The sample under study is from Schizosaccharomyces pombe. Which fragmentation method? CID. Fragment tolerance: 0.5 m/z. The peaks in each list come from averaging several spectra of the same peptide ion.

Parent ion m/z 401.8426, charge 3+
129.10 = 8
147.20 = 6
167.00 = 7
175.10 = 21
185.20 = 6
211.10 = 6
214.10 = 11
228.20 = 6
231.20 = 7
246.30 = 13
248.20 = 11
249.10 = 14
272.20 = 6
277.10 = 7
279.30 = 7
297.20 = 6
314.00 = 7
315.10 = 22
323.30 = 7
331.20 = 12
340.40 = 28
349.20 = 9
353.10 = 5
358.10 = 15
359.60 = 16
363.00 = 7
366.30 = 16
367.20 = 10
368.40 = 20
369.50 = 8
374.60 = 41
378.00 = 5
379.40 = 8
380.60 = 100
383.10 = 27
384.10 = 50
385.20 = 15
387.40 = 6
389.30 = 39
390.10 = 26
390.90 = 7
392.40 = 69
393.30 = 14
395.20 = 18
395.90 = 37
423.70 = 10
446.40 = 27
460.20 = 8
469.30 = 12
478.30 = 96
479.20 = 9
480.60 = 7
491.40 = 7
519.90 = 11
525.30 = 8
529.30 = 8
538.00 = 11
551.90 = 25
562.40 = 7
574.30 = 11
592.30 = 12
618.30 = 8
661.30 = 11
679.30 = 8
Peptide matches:
  TM[Oxidation]M[Oxidation]ESPHGGPK: high
Modified residues: oxidation on M2 and oxidation on M3 | Formula: C48H78N14O18S2 | Bonds covered: 8 of 10 | Species: Schizosaccharomyces pombe | Residues the ladder does not order: M3-E4
Assigned peaks: 129.10 is y1-H2O, 147.20 is y1, 248.20 is y5++, 249.10 is b2, 340.40 is y7++, 358.10 is y4, 378.00 is b3-H2O, 423.70 is b7++, 478.30 is y9++, 480.60 is b9++, 525.30 is b4, 529.30 is b10++, 551.90 is y10++, 592.30 is y6, 679.30 is y7